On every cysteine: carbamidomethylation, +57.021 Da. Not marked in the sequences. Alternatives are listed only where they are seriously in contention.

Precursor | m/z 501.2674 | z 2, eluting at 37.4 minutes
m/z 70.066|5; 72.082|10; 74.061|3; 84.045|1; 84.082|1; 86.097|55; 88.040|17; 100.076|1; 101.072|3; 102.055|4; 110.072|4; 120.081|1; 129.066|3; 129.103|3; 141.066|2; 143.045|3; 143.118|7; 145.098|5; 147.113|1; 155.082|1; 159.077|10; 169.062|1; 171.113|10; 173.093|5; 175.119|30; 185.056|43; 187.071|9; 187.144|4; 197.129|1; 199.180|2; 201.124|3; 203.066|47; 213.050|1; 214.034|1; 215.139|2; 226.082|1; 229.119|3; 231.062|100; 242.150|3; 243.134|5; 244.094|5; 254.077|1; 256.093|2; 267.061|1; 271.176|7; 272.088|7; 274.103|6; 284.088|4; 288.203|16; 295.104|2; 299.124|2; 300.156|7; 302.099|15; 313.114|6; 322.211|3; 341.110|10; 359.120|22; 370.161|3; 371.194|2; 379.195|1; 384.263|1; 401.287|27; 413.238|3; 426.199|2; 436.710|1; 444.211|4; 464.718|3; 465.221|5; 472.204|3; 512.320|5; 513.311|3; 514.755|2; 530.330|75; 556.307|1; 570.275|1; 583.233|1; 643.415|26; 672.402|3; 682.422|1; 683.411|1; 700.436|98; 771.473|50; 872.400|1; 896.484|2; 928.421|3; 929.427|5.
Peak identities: y1 +R = 175.119, y2 +I = 288.203, y3 +I = 401.287, y4 +E = 530.330, y5 +L = 643.415, y5++ = 322.211, y6 +G = 700.436, y7 +A = 771.473, b2 +DD = 231.062, b3 +A = 302.099, b4 +G = 359.120, b5 +L = 472.204, y2-NH3 = 271.176, y3-NH3 = 384.263, y4-H2O = 512.320, y6-H2O = 682.422, y6-NH3 = 683.411, b2-H2O = 213.050, b3-H2O = 284.088, b4-H2O = 341.110, b6-H2O = 583.233, a1 = 88.040, a2 = 203.066, a3 = 274.103, a5 = 444.211, int(AG-CO) = 101.072, int(AG) = 129.066, int(GL-CO) = 143.118, int(DA-CO) = 159.077, int(GL) = 171.113, int(DA) = 187.071, int(LE-CO) = 215.139, int(AGL) = 242.150, int(LE) = 243.134, int(DAG) = 244.094, int(GLE) = 300.156, int(AGLE) = 371.194, int(GLEI) = 413.238, immonium E-H2O = 84.045, immonium L/I = 86.097, immonium E = 102.055
Best hit: DDAGLEIIR
Reliability: 0.99
Modified residues: none
Chemical formula: C42H72N12O16
Theoretical neutral mass: 1000.5189 Da
Explained intensity: 81%
Cleavages seen: 7 of 8
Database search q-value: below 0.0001
Protein match: Threonine--tRNA ligase (thrS, Q7N3P6)
Protein positions: 64-72
Protein's organism: Photorhabdus laumondii
Measured neutral mass: 1000.520 Da
Order taken from the database: none

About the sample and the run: This one is from Photorhabdus laumondii. Digest: trypsin. Instrument of acquisition: Q Exactive.